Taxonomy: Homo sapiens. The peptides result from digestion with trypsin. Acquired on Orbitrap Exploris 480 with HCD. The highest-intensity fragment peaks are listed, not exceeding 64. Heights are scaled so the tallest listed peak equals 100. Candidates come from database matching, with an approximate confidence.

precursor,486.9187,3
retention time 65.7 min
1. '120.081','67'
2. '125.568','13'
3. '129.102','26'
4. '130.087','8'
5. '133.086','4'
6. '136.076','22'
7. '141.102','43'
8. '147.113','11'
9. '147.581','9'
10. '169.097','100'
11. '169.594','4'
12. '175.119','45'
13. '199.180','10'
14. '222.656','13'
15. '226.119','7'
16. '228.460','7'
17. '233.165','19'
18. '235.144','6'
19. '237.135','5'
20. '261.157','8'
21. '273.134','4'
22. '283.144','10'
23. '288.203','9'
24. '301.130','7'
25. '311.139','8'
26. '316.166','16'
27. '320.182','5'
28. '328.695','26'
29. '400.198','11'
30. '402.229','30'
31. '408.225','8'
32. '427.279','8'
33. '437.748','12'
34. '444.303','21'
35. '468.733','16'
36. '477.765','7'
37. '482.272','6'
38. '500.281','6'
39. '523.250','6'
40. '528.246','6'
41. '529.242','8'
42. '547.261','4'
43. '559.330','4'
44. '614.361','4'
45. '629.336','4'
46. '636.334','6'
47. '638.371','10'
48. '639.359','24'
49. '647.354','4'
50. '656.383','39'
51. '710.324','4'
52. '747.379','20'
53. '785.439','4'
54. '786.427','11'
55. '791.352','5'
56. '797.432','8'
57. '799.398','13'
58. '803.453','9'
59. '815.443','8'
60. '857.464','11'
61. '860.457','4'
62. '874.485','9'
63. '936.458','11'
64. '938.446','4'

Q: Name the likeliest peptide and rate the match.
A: LFYVHYIDFNK
Assignment confidence: very strong, 99%

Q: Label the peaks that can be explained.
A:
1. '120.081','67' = immonium F
2. '125.568','13' = ?
3. '129.102','26' = y1-H2O
4. '130.087','8' = y1-NH3
5. '133.086','4' = ?
6. '136.076','22' = immonium Y
7. '141.102','43' = ?
8. '147.113','11' = y1
9. '147.581','9' = ?
10. '169.097','100' = ?
11. '169.594','4' = ?
12. '175.119','45' = ?
13. '199.180','10' = ?
14. '222.656','13' = ?
15. '226.119','7' = ?
16. '228.460','7' = ?
17. '233.165','19' = a2
18. '235.144','6' = ?
19. '237.135','5' = ?
20. '261.157','8' = b2
21. '273.134','4' = ?
22. '283.144','10' = ?
23. '288.203','9' = ?
24. '301.130','7' = ?
25. '311.139','8' = ?
26. '316.166','16' = ?
27. '320.182','5' = ?
28. '328.695','26' = ?
29. '400.198','11' = y9+++
30. '402.229','30' = ?
31. '408.225','8' = y3
32. '427.279','8' = ?
33. '437.748','12' = ?
34. '444.303','21' = ?
35. '468.733','16' = y7++
36. '477.765','7' = ?
37. '482.272','6' = ?
38. '500.281','6' = ?
39. '523.250','6' = y4
40. '528.246','6' = ?
41. '529.242','8' = internal HYID
42. '547.261','4' = ?
43. '559.330','4' = ?
44. '614.361','4' = ?
45. '629.336','4' = ?
46. '636.334','6' = y5
47. '638.371','10' = ?
48. '639.359','24' = ?
49. '647.354','4' = ?
50. '656.383','39' = ?
51. '710.324','4' = ?
52. '747.379','20' = ?
53. '785.439','4' = ?
54. '786.427','11' = ?
55. '791.352','5' = ?
56. '797.432','8' = ?
57. '799.398','13' = y6
58. '803.453','9' = ?
59. '815.443','8' = ?
60. '857.464','11' = ?
61. '860.457','4' = ?
62. '874.485','9' = ?
63. '936.458','11' = y7
64. '938.446','4' = ?